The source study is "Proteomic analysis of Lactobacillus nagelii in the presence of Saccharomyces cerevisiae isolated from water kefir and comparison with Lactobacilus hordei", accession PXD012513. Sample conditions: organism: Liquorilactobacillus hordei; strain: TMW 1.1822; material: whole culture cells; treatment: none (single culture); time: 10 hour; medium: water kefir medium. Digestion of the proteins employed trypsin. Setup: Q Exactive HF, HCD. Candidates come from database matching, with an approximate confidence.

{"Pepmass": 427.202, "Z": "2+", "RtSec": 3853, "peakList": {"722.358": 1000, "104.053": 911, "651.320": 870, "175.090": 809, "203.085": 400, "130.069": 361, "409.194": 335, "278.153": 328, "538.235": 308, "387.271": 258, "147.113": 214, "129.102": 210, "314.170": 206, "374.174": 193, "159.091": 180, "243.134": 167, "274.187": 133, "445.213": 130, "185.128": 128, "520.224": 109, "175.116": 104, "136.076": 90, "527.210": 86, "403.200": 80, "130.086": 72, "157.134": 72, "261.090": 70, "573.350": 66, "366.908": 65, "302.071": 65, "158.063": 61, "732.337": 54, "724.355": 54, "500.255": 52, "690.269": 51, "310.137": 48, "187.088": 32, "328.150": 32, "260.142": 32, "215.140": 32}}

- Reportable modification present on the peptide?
  No modification to report.

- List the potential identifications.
  MALEMMK
Probability: 99%
Next best: none close

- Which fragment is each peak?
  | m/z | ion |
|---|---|
| 722.36 | y6 |
| 104.05 | M immonium |
| 651.32 | y5 |
| 175.09 | a2 |
| 203.09 | b2 |
| 409.19 | y3 |
| 278.15 | y2 |
| 538.24 | y4 |
| 147.11 | y1 |
| 129.10 | y1-H2O |
| 314.17 | int. ALE |
| 374.17 | int. LEM |
| 243.13 | int. LE |
| 445.21 | b4 |
| 185.13 | int. AL |
| 520.22 | y4-H2O |
| 130.09 | y1-NH3 |
| 157.13 | int. AL-CO |
| 261.09 | int. EM |
| 260.14 | y2-H2O |
| 215.14 | int. LE-CO |

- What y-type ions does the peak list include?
  y1, y2, y3, y4, y5 and y6.

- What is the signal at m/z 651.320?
  m/z 651.320 is labelled y5, which refers to the last 5 residues (LEMMK), charge 1+.

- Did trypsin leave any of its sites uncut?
  No missed cleavages.